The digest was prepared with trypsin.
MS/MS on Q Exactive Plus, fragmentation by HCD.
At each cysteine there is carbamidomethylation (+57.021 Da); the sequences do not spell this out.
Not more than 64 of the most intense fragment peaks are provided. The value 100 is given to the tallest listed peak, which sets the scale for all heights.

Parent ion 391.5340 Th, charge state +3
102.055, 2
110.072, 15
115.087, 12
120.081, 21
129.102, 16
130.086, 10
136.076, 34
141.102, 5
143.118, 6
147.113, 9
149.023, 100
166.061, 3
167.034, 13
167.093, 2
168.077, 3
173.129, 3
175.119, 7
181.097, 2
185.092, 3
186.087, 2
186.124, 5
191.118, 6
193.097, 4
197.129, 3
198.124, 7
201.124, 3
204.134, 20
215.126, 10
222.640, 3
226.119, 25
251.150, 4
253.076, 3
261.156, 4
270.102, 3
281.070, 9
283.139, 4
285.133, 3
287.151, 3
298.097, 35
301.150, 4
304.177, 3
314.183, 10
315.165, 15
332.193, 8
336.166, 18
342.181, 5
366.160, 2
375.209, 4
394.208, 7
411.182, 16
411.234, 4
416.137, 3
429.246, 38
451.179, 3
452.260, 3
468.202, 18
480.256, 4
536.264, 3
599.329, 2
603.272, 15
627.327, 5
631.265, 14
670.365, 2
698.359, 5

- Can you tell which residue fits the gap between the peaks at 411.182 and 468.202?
  The step is 57.020; glycine (G) has residue mass 57.021 and matches it.

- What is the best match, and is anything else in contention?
  #1 CHIGYLPQGK (confidence 99%)

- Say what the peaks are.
  * 147.113 = y1+
* 204.134 = y2+
* 332.193 = y3+
* 429.246 = y4+
* 215.126 = y4++
* 298.097 = b2+
* 411.182 = b3+
* 468.202 = b4+
* 631.265 = b5+
* 129.102 = y1-H2O+
* 130.086 = y1-NH3+
* 186.124 = y2-H2O+
* 314.183 = y3-H2O+
* 315.165 = y3-NH3+
* 411.234 = y4-H2O+
* 270.102 = a2+
* 603.272 = a5+
* 283.139 = internal PQG
* 110.072 = H immonium
* 136.076 = Y immonium

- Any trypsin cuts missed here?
  No missed cleavages.

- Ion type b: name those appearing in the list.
  b2, b3, b4 and b5.